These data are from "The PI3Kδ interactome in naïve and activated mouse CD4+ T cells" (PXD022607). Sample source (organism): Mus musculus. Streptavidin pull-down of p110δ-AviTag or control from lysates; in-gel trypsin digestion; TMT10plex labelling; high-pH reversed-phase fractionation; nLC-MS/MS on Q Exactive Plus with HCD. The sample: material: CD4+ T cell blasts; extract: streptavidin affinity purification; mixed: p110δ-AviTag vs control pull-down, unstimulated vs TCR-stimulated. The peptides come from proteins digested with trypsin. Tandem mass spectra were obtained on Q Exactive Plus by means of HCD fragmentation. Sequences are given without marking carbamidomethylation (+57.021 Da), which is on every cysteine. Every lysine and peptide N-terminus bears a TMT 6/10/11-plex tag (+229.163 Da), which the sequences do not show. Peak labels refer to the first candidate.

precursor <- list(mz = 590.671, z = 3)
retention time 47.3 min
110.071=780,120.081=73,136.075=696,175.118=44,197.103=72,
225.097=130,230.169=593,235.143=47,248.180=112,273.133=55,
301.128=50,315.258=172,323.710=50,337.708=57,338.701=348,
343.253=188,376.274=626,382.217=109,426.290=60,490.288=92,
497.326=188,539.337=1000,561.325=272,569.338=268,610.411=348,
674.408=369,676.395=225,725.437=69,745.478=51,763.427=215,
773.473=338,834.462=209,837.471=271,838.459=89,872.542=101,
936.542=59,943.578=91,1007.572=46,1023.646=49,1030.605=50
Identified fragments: {"376.27": "y1 +K", "539.34": "y2 +Y", "676.40": "y3 +H", "338.70": "y3++", "763.43": "y4 +S", "382.22": "y4++", "834.46": "y5 +A", "343.25": "b1 +L", "490.29": "b2 +M[+15.9949]", "561.33": "b3 +A", "674.41": "b4 +L", "837.47": "b5 +Y", "936.54": "b6 +V", "1007.57": "b7 +A", "426.29": "b2-CH4SO", "497.33": "b3-CH4SO", "610.41": "b4-CH4SO", "773.47": "b5-CH4SO", "872.54": "b6-CH4SO", "943.58": "b7-CH4SO", "1030.61": "b8-CH4SO", "315.26": "a1", "569.34": "parent-CH4SO+++", "197.10": "int. SH-CO", "225.10": "int. SH", "273.13": "int. HY-CO", "301.13": "int. HY", "110.07": "Imm-H", "136.08": "Imm-Y", "230.17": "intact tag"}
Match: LM[+15.9949]ALYVASHYK (secure)
Molecular formula: C77[13C]8H134N16[15N]2O20S
Calculated mass: 1768.9952 Da
Explained intensity: 93%
Cleavages seen: 10 of 10
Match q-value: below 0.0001
Protein match: RNA cytidine acetyltransferase (Nat10, Q8K224)
Protein's organism: Mus musculus
Measured neutral mass: 1768.991 Da